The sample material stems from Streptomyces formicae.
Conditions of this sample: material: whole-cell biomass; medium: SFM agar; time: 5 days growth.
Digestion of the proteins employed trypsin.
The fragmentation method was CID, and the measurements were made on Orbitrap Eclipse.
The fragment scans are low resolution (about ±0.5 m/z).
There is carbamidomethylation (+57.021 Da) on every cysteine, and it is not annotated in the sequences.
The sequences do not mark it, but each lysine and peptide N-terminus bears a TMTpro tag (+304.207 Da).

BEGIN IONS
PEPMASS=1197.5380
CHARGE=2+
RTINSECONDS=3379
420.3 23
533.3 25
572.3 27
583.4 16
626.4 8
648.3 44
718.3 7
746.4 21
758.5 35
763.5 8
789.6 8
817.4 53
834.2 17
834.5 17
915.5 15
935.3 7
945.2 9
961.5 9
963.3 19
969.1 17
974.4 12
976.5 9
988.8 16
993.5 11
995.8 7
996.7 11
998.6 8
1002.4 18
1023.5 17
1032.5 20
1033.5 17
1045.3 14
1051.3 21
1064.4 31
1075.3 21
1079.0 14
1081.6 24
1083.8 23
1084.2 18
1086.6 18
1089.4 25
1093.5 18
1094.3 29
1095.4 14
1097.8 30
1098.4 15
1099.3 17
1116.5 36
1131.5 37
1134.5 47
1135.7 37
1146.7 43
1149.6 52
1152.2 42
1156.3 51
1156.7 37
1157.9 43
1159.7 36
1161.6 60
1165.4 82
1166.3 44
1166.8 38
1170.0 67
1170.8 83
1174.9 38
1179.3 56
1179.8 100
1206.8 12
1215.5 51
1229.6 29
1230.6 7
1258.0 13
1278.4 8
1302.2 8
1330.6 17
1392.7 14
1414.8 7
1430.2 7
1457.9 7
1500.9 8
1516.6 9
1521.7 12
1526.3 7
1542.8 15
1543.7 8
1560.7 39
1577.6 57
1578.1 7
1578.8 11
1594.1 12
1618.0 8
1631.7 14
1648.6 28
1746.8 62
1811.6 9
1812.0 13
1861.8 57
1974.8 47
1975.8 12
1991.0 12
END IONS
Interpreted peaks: 533.3: y5; 648.3: y6 +D; 834.2: y8 +AD; 963.3: y9 +E; 1064.4: y10 +T; 1165.4: y11 +T; 1392.7: y13 +NI; 1577.6: y15 +GQ; 1648.6: y16 +A; 1811.6: y17 +Y; 1974.8: y18 +Y; 420.3: b1 +D; 746.4: b3 +YY; 817.4: b4 +A; 1002.4: b6 +GQ; 1116.5: b7 +N; 1229.6: b8 +I; 1330.6: b9 +T; 1560.7: b11 +TE; 1746.8: b13 +AD; 1861.8: b14 +D; 1991.0: b15 +E; 1098.4: b7-H2O; 1414.8: b10-NH3; 1542.8: b11-H2O; 718.3: a3; 974.4: a6; 583.4: b2 or y11++; 1631.7: b12 or y16-NH3; 1166.3: y11 isotope; 1230.6: b8 isotope; 1975.8: y18 isotope
Rank 1: DYYAGQNITTEADDEGDGR, probability 99%
PTMs: only the fixed ones
Chemical formula: C93[13C]7H149N25[15N]2O41
Calculated mass: 2393.0580 Da
Cleavages seen: 13 of 18
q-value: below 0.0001
Source protein: Aminopeptidase Y (Arg, Lys, Leu preference) (KY5_4733c, A0A291QDH2)
Location: 228-246
Precursor neutral mass: 2393.061 Da
Order not shown by the fragments: G5-Q6, A12-D13, G16-R19